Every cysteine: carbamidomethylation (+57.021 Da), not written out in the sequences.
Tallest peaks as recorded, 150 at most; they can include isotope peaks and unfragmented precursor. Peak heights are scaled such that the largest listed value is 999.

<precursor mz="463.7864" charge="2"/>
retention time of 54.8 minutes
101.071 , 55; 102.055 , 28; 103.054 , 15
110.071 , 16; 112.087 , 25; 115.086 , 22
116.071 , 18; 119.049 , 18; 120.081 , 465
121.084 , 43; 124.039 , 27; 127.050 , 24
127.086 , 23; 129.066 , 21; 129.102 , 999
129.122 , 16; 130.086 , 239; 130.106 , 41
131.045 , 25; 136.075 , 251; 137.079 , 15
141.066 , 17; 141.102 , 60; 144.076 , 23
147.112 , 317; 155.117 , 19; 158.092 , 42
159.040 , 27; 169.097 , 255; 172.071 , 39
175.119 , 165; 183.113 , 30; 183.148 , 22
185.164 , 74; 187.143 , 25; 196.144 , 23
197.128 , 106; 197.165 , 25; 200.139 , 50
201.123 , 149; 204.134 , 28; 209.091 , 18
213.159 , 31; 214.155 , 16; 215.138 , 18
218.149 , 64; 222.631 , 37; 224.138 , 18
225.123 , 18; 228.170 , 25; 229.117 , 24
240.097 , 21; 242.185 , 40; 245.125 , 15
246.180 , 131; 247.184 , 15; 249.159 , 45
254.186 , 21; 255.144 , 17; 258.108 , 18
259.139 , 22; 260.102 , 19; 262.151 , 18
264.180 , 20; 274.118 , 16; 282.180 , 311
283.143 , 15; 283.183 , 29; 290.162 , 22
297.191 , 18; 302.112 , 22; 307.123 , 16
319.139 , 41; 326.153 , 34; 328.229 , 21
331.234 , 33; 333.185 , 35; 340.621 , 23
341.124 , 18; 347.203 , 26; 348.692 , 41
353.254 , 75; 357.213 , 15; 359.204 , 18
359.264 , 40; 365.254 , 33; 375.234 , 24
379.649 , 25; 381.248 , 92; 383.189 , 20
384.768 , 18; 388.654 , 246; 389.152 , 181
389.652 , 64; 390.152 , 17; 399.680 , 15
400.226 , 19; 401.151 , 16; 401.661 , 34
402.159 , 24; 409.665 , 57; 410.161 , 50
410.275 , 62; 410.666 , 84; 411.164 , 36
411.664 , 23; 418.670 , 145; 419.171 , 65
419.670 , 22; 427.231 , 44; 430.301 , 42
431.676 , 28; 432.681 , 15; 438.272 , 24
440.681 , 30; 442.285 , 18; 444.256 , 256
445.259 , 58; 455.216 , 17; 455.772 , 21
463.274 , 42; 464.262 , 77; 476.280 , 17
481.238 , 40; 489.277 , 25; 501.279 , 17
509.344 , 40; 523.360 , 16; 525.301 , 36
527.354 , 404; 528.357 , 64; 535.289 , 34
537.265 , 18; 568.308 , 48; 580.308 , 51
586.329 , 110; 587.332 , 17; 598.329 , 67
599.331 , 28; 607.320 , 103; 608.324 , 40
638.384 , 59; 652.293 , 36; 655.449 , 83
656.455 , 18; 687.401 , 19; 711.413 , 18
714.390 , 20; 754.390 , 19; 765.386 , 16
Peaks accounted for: [(129.10, "y1-H2O"), (130.09, "y1-NH3"), (130.11, "y1-H2O iso1"), (131.05, "a1"), (147.11, "y1"), (159.04, "b1"), (228.17, "y2-H2O"), (246.18, "y2"), (247.18, "y2 iso1"), (264.18, "y5 2+"), (328.23, "y6 2+"), (359.26, "y3"), (383.19, "b3-NH3"), (384.77, "y7 2+"), (430.30, "y4"), (527.35, "y5"), (528.36, "y5 iso1"), (568.31, "b5"), (655.45, "y6"), (656.46, "y6 iso1")]
Best candidate: [Carbamyl]-DLKPAIVK
How sure: high, 90%
Calculated monoisotopic mass: 925.5597 Da
Bond coverage: 7 of 7
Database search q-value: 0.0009

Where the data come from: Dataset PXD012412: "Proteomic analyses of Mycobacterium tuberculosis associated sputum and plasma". Species listed for the study: Mycobacterium tuberculosis and Homo sapiens. Conditions of this sample: material: blood plasma; extract: FASP tryptic digest. Digestion of the proteins employed trypsin. Acquisition: HCD on Q Exactive.